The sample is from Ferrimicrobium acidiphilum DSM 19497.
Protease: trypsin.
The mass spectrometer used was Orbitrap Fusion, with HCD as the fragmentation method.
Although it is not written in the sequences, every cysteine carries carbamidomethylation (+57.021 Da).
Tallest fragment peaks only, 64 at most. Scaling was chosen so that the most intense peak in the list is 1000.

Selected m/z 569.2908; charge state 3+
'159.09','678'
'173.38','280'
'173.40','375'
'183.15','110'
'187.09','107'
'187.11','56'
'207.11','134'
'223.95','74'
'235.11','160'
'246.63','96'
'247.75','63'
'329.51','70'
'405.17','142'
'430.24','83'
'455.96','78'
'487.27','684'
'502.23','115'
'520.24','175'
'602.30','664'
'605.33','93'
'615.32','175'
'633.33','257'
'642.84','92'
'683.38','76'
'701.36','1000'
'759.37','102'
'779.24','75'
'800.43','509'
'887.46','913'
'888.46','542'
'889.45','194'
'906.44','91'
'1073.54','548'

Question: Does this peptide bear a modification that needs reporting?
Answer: No modification to report.

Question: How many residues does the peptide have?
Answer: 15 residues.

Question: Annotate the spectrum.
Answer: y3 = 430.24, y4 = 487.27, y5 = 602.30, y6 = 701.36, y7 = 800.43, y8 = 887.46, y9 = 1073.54, b2 = 235.11, b5 = 520.24, b6 = 633.33, b8 = 906.44, b4-H2O = 405.17, b5-H2O = 502.23, b6-H2O = 615.32, a2 = 207.11, a6 = 605.33, internal-SV = 187.11, imm. W = 159.09

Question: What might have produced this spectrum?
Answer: YATSPIWSVVDGPWK
Conf.: 99%

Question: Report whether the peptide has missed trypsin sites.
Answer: There are none.

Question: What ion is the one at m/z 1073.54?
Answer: m/z 1073.54 corresponds to y9, i.e. the last 9 residues (WSVVDGPWK), charge 1+.

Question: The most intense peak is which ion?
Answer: The ion y6 gives the peak at m/z 701.36; it corresponds to the last 6 residues (VDGPWK), charge 1+.